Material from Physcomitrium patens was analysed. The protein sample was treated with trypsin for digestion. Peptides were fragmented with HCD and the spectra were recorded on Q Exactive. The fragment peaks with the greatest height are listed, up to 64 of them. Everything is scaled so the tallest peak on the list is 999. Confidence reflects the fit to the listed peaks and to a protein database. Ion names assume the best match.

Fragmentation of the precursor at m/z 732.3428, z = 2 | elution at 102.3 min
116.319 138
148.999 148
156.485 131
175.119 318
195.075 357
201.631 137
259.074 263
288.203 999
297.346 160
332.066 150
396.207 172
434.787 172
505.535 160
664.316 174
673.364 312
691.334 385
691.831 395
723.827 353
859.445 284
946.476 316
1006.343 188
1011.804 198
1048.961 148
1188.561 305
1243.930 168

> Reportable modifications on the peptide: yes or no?
Yes. Mods: oxidation on M2.

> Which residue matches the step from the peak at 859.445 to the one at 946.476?
The spacing comes out at 87.031. That corresponds to serine (S), residue mass 87.032.

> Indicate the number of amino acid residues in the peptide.
It has 13 residues.

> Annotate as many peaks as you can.
175.119 is y1, 288.203 is y2, 673.364 is y6, 859.445 is y7, 946.476 is y8, 259.074 is b2-NH3, 723.827 is precursor-NH3 2+

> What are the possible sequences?
QM(ox)AGNSWGNVDIR
P(correct): 99%
Other contenders: none close

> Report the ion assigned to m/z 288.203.
That peak, m/z 288.203, is y2: the last 2 residues (IR), charge 1+.

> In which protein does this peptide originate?
ATP-grasp domain-containing protein (PHYPA_028352, A0A2K1IK56), residues 313 to 325 (not unique: other genes encoding it, 1).